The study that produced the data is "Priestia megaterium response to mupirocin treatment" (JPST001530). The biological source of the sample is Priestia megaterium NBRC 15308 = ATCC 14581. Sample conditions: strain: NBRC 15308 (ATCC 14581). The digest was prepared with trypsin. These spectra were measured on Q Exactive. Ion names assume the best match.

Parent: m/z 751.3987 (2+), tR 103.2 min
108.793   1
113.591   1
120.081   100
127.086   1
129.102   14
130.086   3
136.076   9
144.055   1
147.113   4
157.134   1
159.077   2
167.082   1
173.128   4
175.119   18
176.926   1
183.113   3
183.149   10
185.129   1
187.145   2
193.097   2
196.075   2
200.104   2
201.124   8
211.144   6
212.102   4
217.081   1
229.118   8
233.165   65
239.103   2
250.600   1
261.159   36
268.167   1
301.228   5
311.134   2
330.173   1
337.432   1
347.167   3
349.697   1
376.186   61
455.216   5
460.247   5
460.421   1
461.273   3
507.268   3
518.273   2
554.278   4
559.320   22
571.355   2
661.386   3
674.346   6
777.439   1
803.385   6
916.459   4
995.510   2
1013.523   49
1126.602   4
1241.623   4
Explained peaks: 120.081 = Imm-F | 175.119 = y1 | 183.149 = int LP-CO | 201.124 = int LD-CO | 211.144 = int LP | 229.118 = int LD | 233.165 = a2 | 261.159 = b2 | 347.167 = y3 | 376.186 = b3 | 455.216 = int PLED | 460.247 = y4 | 507.268 = y9^2+ | 554.278 = int PLEDV | 559.320 = y5 | 674.346 = y6 | 803.385 = y7 | 916.459 = y8 | 995.510 = y9-H2O | 1013.523 = y9 | 1126.602 = y10 | 1241.623 = y11
Match: FLDLPLEDVLGDR
ID confidence: almost certain
Other contenders: none
PTMs: none
Precursor error: +0.3 ppm
Backbone bonds with an ion: 10 of 12
Source protein: DNA topoisomerase 4 subunit A (parC, A0A0B6AGV7)
Location: 7-19
Observed mass: 1500.783 Da
Order taken from the database: F1-L2, G11-D12